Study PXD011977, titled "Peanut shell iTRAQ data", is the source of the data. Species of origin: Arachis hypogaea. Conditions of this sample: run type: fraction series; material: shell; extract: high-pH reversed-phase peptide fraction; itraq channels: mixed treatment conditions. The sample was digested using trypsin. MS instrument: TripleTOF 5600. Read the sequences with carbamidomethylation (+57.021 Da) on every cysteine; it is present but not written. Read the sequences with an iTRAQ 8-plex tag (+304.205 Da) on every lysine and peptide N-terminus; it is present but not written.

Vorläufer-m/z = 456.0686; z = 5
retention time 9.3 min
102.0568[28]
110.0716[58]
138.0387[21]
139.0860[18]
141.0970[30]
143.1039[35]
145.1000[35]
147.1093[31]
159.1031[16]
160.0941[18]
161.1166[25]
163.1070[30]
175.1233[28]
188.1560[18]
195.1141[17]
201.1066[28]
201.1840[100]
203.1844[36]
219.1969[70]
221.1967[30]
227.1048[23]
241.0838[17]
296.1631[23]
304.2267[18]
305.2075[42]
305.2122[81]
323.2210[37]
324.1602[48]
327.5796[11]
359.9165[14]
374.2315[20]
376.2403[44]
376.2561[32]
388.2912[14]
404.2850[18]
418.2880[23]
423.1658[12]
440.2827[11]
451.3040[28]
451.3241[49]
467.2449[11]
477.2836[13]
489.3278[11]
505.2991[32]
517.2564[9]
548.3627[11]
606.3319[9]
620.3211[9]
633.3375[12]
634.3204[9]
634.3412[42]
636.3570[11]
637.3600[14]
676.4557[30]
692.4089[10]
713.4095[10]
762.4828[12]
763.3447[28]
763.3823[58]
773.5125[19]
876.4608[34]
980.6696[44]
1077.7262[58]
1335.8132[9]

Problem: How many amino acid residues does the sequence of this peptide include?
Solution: Residues: 12.

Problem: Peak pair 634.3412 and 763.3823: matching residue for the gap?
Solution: The spacing comes out at 129.0411. That corresponds to glutamate (E), residue mass 129.0426.

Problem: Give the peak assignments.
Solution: E immonium 102.06, int. PPE 324.16, y4+++ 359.92, b1+ 376.26, y1+ 451.32, b2+ 505.30, a3+ 606.33, b3+ 634.34, b4+ 763.38, b5+ 876.46, y3+ 980.67, y4+ 1077.73

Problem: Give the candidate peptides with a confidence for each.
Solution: AEEELPPEPPKK [almost certain, 99%]

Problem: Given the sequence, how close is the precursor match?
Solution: By calculation the m/z is 456.0711, which means an error of -5.5 ppm.